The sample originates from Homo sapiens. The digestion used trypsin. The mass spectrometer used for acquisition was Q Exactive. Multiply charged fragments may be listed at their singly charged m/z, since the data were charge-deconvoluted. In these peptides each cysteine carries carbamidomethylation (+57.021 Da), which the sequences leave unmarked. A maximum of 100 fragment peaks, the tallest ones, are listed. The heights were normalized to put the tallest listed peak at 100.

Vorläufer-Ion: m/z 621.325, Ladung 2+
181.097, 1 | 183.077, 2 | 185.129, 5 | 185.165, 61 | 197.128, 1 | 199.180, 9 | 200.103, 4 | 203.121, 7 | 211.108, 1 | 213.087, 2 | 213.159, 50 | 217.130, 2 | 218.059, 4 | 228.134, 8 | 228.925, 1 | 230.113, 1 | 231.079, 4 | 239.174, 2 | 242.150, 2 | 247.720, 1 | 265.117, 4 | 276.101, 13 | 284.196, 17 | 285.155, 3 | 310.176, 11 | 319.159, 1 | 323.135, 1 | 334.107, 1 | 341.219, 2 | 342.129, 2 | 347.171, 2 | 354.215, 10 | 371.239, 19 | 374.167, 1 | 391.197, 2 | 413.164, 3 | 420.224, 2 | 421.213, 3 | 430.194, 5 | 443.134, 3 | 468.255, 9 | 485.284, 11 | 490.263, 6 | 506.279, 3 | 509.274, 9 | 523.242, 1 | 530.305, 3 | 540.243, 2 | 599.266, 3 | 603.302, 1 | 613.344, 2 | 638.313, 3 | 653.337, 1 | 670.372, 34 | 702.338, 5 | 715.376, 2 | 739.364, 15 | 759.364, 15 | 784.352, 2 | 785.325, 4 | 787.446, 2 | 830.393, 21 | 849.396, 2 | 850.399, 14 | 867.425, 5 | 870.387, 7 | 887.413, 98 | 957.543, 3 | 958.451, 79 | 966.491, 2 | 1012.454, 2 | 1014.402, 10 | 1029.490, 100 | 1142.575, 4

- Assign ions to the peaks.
  371.239 (y3); 485.284 (y4); 613.344 (y5); 830.393 (y7); 887.413 (y8); 958.451 (y9); 1029.490 (y10); 1142.575 (y11); 213.159 (b2); 284.196 (b3); 354.215 (y3-NH3); 468.255 (y4-NH3); 653.337 (y6-NH3); 870.387 (y8-NH3); 1012.454 (y10-NH3); 185.165 (a2); 185.129 (int(LA)); 197.128 (int(PV)); 200.103 (int(AAG)); 218.059 (int(GC))

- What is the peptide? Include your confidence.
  {"VLAAGCGQNPVR": "99%"}

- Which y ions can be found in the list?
  y3, y4, y5, y7, y8, y9, y10 and y11.

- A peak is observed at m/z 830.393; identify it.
  At m/z 830.393 the ion is y7, which denotes the last 7 residues (CGQNPVR), charge 1+.